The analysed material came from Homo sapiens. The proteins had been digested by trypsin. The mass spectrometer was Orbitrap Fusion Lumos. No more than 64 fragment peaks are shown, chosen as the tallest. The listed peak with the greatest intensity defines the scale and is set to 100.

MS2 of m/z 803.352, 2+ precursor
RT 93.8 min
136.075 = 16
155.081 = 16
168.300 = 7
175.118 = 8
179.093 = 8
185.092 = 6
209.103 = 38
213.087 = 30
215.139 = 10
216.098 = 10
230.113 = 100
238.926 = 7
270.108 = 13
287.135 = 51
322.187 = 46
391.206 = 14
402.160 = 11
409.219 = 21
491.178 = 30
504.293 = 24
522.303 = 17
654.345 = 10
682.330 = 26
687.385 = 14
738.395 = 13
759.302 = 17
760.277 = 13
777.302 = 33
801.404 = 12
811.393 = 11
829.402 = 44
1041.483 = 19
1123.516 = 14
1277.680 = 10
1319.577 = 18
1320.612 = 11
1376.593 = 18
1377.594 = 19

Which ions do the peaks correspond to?
230.113 -> y_2+ +PN, 287.135 -> y_3+ +G, 402.160 -> y_4+ +D, 777.302 -> y_7+ +PDY, 209.103 -> b_2+ +AH, 322.187 -> b_3+ +L, 409.219 -> b_4+ +S, 522.303 -> b_5+ +I, 682.330 -> b_6+ +C(cam), 829.402 -> b_7+ +F, 1041.483 -> b_9+ +PD, 1319.577 -> b_11+ +YD, 1376.593 -> b_12+ +G, 213.087 -> y_2-NH3+, 270.108 -> y_3-NH3+, 760.277 -> y_7-NH3+, 391.206 -> b_4-H2O+, 504.293 -> b_5-H2O+, 811.393 -> b_7-H2O+, 801.404 -> a_7+, 155.081 -> int. GP, 491.178 -> int. PDYD, 136.075 -> imm Y, 1377.594 -> b_12+ 13C

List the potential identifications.
AHLSIC(cam)FPDYDGPN
Confidence: secure, 99%
Next best: nothing close

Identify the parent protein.
Guanine nucleotide-binding protein G(t) subunit alpha-1 (GNAT1, P11488), residues 277 to 290.

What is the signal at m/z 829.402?
m/z: 829.402 | Ion: b_7+ | Description: the first 7 residues (AHLSICF), charge 1+